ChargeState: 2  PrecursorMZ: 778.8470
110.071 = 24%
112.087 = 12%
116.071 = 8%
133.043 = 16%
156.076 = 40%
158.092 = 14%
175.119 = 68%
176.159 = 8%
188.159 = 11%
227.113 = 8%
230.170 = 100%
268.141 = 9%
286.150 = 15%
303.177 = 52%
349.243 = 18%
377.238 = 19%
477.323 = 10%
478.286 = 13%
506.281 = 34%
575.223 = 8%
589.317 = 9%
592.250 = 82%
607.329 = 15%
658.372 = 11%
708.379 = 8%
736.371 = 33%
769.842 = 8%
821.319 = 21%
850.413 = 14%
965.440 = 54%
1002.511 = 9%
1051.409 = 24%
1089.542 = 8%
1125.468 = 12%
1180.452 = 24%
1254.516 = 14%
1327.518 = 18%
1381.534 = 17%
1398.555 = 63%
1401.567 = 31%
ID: (tmt)-FETENDC(cam)Q(deam)QR (near certain, 99%)
Elemental formula: C60[13C]4H98N17[15N]O25S | Error: +1.2 ppm | Intensity explained: 71% | Cleavages seen: 9 of 9 | Taxon: Drosophila melanogaster | Measured neutral mass: 1555.679 Da | Order not fixed by the main ion series: none
Interpreted peaks:
ion	m/z
y(1)	175.119
y(2)	303.177
y(4)	592.250
y(6)	821.319
y(8)	1051.409
y(9)	1180.452
b(1)	377.238
b(2)	506.281
b(3)	607.329
b(4)	736.371
b(5)	850.413
b(6)	965.440
b(7)	1125.468
b(8)	1254.516
y(1)-NH3	158.092
y(2)-NH3	286.150
y(4)-NH3	575.223
b(3)-H2O	589.317
a(1)	349.243
a(2)	478.286
a(4)	708.379
precursor-H2O 2+	769.842
imm(R-NH3)	112.087
imm(C(cam))	133.043
tag ion	230.170

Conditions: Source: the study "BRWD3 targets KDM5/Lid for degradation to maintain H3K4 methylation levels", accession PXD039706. Source species: Drosophila melanogaster. Sample conditions: material: embryos; time: 18-24 h after egg laying; extract: anti-HA immunoprecipitation; mixed conditions: BRWD3-HA IP and Oregon-R control IP, 3 replicates each. The protein sample was treated with trypsin for digestion. Run on Orbitrap Fusion, fragmented with HCD.